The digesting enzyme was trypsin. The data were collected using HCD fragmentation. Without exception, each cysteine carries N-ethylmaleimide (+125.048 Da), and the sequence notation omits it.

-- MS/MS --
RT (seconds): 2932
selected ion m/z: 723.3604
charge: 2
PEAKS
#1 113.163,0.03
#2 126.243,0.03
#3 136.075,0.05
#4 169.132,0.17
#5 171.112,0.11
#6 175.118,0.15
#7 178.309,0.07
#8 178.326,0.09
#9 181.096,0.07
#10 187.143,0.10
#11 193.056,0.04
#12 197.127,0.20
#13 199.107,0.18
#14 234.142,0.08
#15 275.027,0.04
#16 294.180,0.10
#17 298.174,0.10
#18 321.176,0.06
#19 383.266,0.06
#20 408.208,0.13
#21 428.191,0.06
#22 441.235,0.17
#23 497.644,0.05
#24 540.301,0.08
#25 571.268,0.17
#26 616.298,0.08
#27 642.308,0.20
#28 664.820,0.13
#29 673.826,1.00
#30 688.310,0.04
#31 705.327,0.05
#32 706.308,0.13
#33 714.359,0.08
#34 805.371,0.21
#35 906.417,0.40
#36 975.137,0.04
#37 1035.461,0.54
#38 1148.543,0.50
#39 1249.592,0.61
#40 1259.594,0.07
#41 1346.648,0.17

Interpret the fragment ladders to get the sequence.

Converting the precursor at m/z 723.3604 (2+) to neutral mass gives 1444.706 Da.

y series | from C-terminus | start H2O + H+ (19.018):
y2 234.142: +215.124 = a gap that could be K + S
y3 321.176: +87.034 = S
y4 408.208: +87.032 = S
y5 571.268: +163.060 = Y
y6 642.308: +71.040 = A
y7 805.371: +163.063 = Y
y8 906.417: +101.046 = T
y9 1035.461: +129.044 = E
y10 1148.543: +113.082 = L/I
y11 1249.592: +101.049 = T
y12 1346.648: +97.056 = P
Interval from the last y ion to the full peptide (MH+): 99.07 = V

b-ion series, N-terminus onward, starting at 1.007 (a proton):
b2 197.127: +196.120 = a gap that could be P + V
b3 298.174: +101.047 = T
b5 540.301: +242.127 = a gap that could be E + L/I, or K + N

That gives VPTLETYAYSS<gap 215.124>; these steps do not settle the rest. L is written for L/I.

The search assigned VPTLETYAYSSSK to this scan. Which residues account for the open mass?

SK weighs 215.127, for the gap of 215.124.
Whole peptide: calculated 1444.709 Da, measured 1444.706.

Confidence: secure
Labelled peaks:
imm Y: 136.075
a(2): 169.132
internal PT-CO: 171.112
internal PT-H2O: 181.096
b(2): 197.127
internal PT: 199.107
y(2): 234.142
b(3): 298.174
y(3): 321.176
y(4): 408.208
internal PTLE: 441.235
b(5): 540.301
y(5): 571.268
y(11)-H2O 2+: 616.298
y(6): 642.308
y(12)-H2O 2+: 664.820
y(12) 2+: 673.826
p-H2O 2+: 714.359
y(7): 805.371
y(8): 906.417
y(9): 1035.461
y(10): 1148.543
y(11): 1249.592
y(12): 1346.648